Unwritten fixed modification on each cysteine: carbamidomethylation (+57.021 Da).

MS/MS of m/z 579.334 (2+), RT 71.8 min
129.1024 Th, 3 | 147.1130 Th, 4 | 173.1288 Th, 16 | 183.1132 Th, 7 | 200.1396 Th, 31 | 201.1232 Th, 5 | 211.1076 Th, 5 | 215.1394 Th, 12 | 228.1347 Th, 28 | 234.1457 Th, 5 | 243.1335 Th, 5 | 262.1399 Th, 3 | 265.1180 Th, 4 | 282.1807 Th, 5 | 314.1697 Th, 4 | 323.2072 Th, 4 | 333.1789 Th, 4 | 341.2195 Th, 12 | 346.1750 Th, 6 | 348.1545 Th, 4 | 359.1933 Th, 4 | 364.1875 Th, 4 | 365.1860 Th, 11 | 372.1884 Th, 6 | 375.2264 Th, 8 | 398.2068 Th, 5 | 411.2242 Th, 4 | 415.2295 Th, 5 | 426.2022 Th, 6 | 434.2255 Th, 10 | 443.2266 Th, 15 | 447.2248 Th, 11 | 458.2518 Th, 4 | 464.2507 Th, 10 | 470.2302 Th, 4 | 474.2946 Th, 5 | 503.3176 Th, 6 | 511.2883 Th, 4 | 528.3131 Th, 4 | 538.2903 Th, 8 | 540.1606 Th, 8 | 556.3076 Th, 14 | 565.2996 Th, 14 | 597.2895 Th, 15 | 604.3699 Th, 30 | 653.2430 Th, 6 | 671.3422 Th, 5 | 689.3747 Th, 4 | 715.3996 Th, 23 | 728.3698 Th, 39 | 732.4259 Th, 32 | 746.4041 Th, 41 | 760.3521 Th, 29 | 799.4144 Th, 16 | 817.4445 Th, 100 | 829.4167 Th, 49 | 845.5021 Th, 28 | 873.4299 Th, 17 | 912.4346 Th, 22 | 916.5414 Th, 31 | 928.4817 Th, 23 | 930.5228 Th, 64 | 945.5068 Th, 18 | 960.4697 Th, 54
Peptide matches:
- NLIAGTNVIDK - 99%
Mods: none | Calculated mass: 1156.6452 Da | Intensity explained: 32% | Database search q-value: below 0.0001 | From protein: Nodulation protein E (BN1205_014190, A0A0F7UNF6) | Residues: 151-161 | Observed mass: 1156.653 Da | Order not fixed by the main ion series: N1-L2, T6-N7
Peak assignments: y1-H2O (129.1024), y1 (147.1130), a2 (200.1396), b2-NH3 (211.1076), b2 (228.1347), y2 (262.1399), b3-H2O (323.2072), b3 (341.2195), int. GTNV (372.1884), y3 (375.2264), y4 (474.2946), y6 (689.3747), y7 (746.4041), y8 (817.4445), y9 (930.5228)
Probable second peptide in the scan: LNVTYTVMSK, charge 2, m/z 578.31; its peaks: y2 (234.1457), y3 (365.1860), y5 (565.2996), y6 (728.3698), y7 (829.4167), y8 (928.4817)

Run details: Organisms in this study: Homo sapiens and Toxoplasma gondii RH. The study tests whether the transcription factors AP2XII-1 and AP2XI-2 repress merozoite genes in Toxoplasma tachyzoites. Human fibroblasts were infected with an RH strain in which both factors carry auxin-inducible degrons. The cells were treated with indole-3-acetic acid for 24, 32 or 48 h or mock-treated, and whole-proteome changes were measured in three biological replicates per condition. Sample details: strain: RH AP2XII-1 mAID / AP2XI-2 mAID; material: infected human foreskin fibroblast cells; genotype: AP2XII-1 and AP2XI-2 conditional double knockdown (auxin-inducible degron); treatment: indole-3-acetic acid (AP2 depletion); time: 48 h; medium: DMEM with 10% fetal bovine serum. Proteins were subjected to digestion with trypsin. Spectra from Q Exactive HF.